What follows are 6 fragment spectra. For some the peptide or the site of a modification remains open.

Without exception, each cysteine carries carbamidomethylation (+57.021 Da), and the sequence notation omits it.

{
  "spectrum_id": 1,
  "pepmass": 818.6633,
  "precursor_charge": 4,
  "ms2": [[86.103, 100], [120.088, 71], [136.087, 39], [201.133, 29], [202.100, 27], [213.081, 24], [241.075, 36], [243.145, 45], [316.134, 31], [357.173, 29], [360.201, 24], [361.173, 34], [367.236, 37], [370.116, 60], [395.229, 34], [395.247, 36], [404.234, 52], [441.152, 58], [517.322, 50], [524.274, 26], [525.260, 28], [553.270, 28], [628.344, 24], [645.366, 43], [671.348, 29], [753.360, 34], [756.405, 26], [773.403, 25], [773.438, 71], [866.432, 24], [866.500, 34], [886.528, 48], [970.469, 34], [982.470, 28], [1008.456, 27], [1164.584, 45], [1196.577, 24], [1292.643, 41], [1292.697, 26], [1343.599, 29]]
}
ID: (pyro)-QGLLEFVDITATNHTNEIQDYLQQLTGAR (confidence 90%)
Molecular formula: C143H223N39O49 | Backbone bonds with an ion: 7 of 28 | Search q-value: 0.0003 | Order not fixed by the main ion series: Q1-L4, V7-I18, D20-L22, Q24-R29
Identified fragments:
645.366 → y6
773.438 → y7
1164.584 → y10
1292.643 → y11
395.229 → b4
524.274 → b5
671.348 → b6
628.344 → y6-NH3
756.405 → y7-NH3
866.432 → y15-H2O++
753.360 → b14-NH3++
367.236 → a4
357.173 → int(NEI)

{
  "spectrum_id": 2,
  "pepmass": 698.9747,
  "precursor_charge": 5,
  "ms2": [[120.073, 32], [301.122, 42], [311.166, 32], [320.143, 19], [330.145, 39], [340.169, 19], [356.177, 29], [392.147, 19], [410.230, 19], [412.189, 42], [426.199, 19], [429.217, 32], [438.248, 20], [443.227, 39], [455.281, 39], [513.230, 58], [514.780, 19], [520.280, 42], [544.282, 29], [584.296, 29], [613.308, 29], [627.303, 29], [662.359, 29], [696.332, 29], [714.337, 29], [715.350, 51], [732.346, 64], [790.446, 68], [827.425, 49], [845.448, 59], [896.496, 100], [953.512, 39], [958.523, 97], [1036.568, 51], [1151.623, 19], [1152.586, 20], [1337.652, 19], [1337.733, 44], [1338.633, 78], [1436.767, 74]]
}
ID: KQDATSTIISITNNVIGQGLVWDFVQSNWKK (confidence 90%)
Molecular formula: C157H248N42O48 | Backbone bonds with an ion: 8 of 30 | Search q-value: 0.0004 | Order not fixed by the main ion series: K1-A4, S6-T7, S10-V21, W22-D23, F24-Q26, S27-K31
Identified fragments:
662.359 → y5
1036.568 → y8
1337.652 → y10
443.227 → b4
544.282 → b5
732.346 → b7
845.448 → b8
958.523 → b9
426.199 → b4-NH3
714.337 → b7-H2O
827.425 → b8-H2O
330.145 → int(TNN)

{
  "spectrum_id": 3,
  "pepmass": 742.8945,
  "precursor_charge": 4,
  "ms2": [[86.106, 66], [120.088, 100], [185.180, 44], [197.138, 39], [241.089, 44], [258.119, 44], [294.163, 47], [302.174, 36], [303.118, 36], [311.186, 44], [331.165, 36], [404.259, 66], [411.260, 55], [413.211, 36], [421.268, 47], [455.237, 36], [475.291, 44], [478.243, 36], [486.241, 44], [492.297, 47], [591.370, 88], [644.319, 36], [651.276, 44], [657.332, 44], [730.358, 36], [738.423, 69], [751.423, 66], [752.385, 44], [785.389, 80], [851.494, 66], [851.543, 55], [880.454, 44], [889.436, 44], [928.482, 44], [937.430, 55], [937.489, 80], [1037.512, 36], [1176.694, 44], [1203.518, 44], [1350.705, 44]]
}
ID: LFPSAAQVTFQEEAVSSPEVIFVAVFR (confidence 60%)
Identified fragments:
492.297 → y4
591.370 → y5
738.423 → y6
1176.694 → y10

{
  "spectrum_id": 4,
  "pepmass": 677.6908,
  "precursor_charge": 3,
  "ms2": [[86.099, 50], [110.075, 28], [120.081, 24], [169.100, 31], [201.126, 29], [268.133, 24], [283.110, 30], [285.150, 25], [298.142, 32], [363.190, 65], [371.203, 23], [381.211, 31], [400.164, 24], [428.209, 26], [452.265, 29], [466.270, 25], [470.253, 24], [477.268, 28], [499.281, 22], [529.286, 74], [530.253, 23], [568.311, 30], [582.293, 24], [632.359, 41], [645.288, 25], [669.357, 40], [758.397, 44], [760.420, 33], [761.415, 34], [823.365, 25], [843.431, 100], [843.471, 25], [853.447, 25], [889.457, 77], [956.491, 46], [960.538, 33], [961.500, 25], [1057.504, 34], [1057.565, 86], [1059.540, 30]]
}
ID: IGQSLSSLTSPAEQGVLSEK (confidence 90%)
Molecular formula: C86H147N23O33 | Backbone bonds with an ion: 6 of 19 | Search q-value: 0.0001 | Order not fixed by the main ion series: I1-L5, S6-S10, P11-A12, G15-L17, S18-K20
Identified fragments:
363.190 → y3
632.359 → y6
760.420 → y7
889.457 → y8
1057.565 → y10
529.286 → y10++
499.281 → b5
568.311 → b6-H2O
956.491 → b10-H2O
298.142 → int(PAE)
86.099 → imm(L/I)

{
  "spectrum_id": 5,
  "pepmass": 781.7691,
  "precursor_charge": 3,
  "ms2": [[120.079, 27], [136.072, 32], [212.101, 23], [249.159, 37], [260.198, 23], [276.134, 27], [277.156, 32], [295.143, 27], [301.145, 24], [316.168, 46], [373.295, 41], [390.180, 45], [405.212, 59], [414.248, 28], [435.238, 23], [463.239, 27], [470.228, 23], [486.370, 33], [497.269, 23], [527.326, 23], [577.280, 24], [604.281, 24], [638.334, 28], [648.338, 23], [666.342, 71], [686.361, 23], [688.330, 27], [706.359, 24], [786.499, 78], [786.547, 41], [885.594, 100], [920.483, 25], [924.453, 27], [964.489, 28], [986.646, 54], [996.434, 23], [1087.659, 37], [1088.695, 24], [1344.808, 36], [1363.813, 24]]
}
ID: LYQFNPAFFQTTVTAQILLK (confidence 90%)
Molecular formula: C113H171N25O29 | Backbone bonds with an ion: 7 of 19 | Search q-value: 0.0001 | Order not fixed by the main ion series: L1-Y2, F4-Q10, T14-Q16, L19-K20
Identified fragments:
260.198 → y2
486.370 → y4
786.499 → y7
885.594 → y8
1087.659 → y10
277.156 → b2
405.212 → b3
1344.808 → y12-H2O
249.159 → a2
316.168 → int(PAF)
390.180 → int(QFN)
463.239 → int(PAFF)
120.079 → imm(F)

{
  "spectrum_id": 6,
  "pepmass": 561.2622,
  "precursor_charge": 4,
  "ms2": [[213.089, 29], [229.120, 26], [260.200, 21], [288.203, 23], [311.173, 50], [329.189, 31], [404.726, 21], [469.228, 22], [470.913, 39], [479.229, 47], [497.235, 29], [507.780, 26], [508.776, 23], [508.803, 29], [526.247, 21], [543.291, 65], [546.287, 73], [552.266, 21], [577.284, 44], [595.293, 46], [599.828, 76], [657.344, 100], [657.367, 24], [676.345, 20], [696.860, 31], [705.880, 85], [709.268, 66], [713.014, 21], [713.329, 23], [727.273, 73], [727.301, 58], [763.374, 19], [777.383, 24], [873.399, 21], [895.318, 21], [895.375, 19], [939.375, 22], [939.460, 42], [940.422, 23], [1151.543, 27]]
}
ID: ESQHIPTAEGASGSNTEEEIR (confidence 60%)
Identified fragments:
288.203 → y2
546.287 → y4
595.293 → b5
497.235 → b9++
873.399 → y7-NH3
577.284 → b5-H2O
552.266 → b11-H2O++

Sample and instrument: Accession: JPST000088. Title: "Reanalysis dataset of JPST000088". Sampled organism(s): Homo sapiens. Raw data were re-searched with three search engines and a combined score under target-decoy FDR control. Runs are repeated analyses of the same fibroblast line, with no experimental groups. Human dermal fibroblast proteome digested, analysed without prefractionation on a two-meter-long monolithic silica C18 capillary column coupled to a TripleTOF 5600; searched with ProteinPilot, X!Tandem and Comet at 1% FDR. The proteins were cleaved with trypsin. MS instrument: TripleTOF 5600.